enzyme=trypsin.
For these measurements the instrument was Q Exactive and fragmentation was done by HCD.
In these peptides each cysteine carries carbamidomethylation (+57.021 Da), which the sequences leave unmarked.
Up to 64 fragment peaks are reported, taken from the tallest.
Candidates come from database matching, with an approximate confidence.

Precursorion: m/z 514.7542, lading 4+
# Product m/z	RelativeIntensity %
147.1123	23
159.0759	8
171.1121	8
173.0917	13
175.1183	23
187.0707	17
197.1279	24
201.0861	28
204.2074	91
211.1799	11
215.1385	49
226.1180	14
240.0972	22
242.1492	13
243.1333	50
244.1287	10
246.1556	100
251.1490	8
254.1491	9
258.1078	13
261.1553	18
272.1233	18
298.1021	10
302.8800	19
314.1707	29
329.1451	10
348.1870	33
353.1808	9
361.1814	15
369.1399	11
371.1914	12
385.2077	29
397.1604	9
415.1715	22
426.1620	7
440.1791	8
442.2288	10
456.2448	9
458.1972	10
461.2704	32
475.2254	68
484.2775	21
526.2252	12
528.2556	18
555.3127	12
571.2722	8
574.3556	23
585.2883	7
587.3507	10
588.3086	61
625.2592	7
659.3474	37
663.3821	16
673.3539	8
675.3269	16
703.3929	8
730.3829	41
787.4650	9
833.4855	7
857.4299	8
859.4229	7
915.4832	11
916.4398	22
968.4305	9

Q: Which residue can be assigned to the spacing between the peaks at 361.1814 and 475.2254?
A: With a residue mass of 114.0429, asparagine (N) matches the gap of 114.0440.

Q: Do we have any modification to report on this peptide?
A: No modifications to list.

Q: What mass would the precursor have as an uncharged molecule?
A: 2054.988 Da, where the mass equals 4 times (m/z − 1.00728).

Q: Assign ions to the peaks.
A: [(175.1183, "y_1"), (246.1556, "y_2"), (361.1814, "y_3"), (475.2254, "y_4"), (588.3086, "y_5"), (659.3474, "y_6"), (730.3829, "y_7"), (859.4229, "y_8"), (916.4398, "y_9"), (243.1333, "b_2"), (314.1707, "b_3"), (385.2077, "b_4"), (484.2775, "b_5"), (555.3127, "b_6"), (458.1972, "y_4-NH3"), (215.1385, "a_2"), (159.0759, "GE-CO internal"), (171.1121, "AV internal"), (173.0917, "EA-CO internal"), (187.0707, "GE internal"), (201.0861, "EA internal"), (240.0972, "EQ-H2O internal"), (242.1492, "AAV internal"), (258.1078, "EQ internal"), (272.1233, "EAA internal"), (329.1451, "AEQ internal"), (371.1914, "EAAV internal")]

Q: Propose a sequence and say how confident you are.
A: LEAAVAEAEQQGEAALNDAR
Confidence in the match: almost certain

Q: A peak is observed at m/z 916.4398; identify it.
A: The identity of the m/z 916.4398 peak is y_9: the last 9 residues (GEAALNDAR), charge 1+.

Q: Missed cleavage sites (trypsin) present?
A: No missed cleavages.

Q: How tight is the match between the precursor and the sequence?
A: The theoretical m/z is 514.7540, which gives an error of +0.4 ppm.